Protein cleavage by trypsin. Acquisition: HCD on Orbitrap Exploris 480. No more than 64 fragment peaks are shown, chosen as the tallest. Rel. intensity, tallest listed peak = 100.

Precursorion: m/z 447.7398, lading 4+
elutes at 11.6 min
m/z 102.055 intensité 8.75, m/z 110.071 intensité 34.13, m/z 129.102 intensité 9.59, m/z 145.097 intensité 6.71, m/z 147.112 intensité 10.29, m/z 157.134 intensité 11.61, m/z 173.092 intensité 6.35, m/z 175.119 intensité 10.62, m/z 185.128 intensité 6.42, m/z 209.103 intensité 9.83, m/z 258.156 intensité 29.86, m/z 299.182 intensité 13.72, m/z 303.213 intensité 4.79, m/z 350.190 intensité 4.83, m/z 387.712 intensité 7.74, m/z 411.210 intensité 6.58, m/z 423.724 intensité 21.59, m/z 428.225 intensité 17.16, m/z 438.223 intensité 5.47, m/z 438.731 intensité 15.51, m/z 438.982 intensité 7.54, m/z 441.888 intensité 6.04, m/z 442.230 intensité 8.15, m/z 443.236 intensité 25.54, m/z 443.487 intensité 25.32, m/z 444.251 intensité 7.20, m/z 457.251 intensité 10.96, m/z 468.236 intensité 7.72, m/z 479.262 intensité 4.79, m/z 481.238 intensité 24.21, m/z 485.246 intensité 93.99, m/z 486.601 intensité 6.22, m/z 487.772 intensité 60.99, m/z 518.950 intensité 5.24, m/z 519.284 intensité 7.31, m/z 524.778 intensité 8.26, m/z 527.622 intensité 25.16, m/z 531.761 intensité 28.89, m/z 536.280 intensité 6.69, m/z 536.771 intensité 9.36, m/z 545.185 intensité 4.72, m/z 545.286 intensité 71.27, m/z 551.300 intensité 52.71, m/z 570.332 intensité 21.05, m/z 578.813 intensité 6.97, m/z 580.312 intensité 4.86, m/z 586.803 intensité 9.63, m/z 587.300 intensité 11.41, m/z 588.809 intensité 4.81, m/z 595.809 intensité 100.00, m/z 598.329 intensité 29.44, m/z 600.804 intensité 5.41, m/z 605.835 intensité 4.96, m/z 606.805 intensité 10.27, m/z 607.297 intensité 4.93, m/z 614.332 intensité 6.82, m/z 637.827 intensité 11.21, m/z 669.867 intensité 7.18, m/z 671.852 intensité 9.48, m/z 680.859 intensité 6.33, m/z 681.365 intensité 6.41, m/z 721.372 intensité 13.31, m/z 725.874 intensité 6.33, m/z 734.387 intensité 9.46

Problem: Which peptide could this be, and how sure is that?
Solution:
1) RAAEGLTDSIAERDRK, 99%

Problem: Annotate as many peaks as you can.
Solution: 147.112 = y1+ | 303.213 = y2+ | 387.712 = y6++ | 444.251 = y7++ | 487.772 = y8++ | 545.286 = y9++ | 595.809 = y10++ | 680.859 = y12++ | 299.182 = b3+ | 428.225 = b4+ | 485.246 = b5+ | 598.329 = b6+ | 350.190 = b7++ | 129.102 = y1-H2O+ | 479.262 = y8-NH3++ | 536.280 = y9-H2O++ | 536.771 = y9-NH3++ | 586.803 = y10-H2O++ | 587.300 = y10-NH3++ | 671.852 = y12-H2O++ | 580.312 = b6-H2O+ | 681.365 = b7-H2O+ | 457.251 = a5+ | 570.332 = a6+ | 443.236 = prec-H2O++++ | 443.487 = prec-NH3++++ | 157.134 = internal IA-CO | 185.128 = internal IA | 102.055 = immonium E